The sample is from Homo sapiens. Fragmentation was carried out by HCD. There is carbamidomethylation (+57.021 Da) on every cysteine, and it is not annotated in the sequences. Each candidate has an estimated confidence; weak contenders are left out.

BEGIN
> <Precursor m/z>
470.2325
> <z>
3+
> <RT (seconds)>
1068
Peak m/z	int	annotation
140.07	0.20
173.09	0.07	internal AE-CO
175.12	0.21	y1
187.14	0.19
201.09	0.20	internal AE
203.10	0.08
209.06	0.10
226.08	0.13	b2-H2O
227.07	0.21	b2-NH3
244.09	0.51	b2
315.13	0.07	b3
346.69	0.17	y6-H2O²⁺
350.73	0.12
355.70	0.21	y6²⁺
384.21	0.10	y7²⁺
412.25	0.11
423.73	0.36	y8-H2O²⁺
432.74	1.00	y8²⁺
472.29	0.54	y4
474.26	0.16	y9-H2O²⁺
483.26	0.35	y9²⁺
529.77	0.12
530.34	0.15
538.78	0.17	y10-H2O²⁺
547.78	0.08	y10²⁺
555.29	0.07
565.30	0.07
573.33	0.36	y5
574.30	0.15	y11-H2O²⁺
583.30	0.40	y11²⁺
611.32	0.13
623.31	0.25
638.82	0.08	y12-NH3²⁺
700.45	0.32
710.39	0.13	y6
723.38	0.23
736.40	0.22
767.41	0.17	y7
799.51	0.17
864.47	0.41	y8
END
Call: DQAETPGHTPSLR
Confidence in the match: very strong
Modified residues: none
Elemental formula: C58H93N19O22
Calculated mass: 1407.6743 Da
Mass error: +1.0 ppm
Intensity explained: 71%
Residues the ladder does not order: D1-Q2, P10-L12